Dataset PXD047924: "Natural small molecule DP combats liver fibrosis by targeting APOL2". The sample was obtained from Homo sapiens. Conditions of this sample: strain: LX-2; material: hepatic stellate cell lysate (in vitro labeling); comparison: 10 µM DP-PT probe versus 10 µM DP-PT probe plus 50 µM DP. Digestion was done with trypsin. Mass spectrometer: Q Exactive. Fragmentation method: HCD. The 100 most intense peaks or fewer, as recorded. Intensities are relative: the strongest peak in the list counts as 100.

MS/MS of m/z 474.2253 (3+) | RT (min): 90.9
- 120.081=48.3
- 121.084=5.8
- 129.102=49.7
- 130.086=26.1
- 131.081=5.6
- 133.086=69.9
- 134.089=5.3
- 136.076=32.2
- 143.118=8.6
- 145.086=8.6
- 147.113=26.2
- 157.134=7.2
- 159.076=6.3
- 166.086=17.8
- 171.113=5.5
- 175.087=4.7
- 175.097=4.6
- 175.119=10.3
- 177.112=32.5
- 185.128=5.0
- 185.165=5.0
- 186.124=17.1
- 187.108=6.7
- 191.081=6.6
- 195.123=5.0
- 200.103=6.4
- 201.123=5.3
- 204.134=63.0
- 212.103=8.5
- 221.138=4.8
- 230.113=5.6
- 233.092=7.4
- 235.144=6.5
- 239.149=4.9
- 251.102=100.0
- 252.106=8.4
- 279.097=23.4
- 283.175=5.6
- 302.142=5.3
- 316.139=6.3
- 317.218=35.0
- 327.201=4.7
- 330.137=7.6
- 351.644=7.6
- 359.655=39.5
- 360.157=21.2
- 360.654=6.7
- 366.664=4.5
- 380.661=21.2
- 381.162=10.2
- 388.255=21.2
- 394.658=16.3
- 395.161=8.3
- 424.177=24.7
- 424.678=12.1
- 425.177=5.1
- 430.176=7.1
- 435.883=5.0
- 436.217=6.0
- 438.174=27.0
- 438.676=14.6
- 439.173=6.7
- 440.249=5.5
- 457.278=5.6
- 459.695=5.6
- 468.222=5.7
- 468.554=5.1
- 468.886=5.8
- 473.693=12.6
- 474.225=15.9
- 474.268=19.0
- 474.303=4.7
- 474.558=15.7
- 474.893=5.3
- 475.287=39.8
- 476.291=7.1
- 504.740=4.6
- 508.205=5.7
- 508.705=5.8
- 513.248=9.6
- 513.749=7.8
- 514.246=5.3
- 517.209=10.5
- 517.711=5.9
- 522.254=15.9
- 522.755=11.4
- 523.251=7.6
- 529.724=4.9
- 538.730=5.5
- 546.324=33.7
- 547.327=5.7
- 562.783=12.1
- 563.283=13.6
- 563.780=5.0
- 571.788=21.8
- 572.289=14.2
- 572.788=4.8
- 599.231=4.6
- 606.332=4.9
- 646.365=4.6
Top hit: DYVAQFEASALGK with a sodium ion in place of a proton (+21.982 Da) (unlocalised)
P(correct): 90%
Taxon: Bos taurus
Fragment matches: 251.102 a2, 204.134 y2, 129.102 y1-H2O, 120.081 Imm-F, 317.218 y3, 546.324 y6, 136.076 Imm-Y, 147.113 y1, 130.086 y1-NH3, 279.097 b2, 571.788 y11^2+, 388.255 y4, 186.124 y2-H2O, 474.225 prec^3+, 474.558 prec^3+ 13C, 572.289 y11^2+ 13C, 563.283 y11-NH3^2+, 562.783 y11-H2O^2+, 143.118 int. VA-CO, 212.103 int. ASA-H2O, 252.106 a2 13C, 157.134 int. AL-CO, 187.108 y2-NH3, 200.103 int. AQ, 159.076 int. AS, 436.217 y12^3+ 13C, 121.084 Imm-F 13C, 468.886 prec-H2O^3+ 13C2, 547.327 y6 13C, 468.222 prec-H2O^3+, 131.081 int. AS-CO, 457.278 y5-H2O, 230.113 int. ASA, 171.113 int. VA, 474.893 prec^3+ 13C2, 468.554 prec-H2O^3+ 13C, 435.883 y12^3+, 185.128 int. AL, 563.780 y11-NH3^2+ 13C, 572.788 y11^2+ 13C2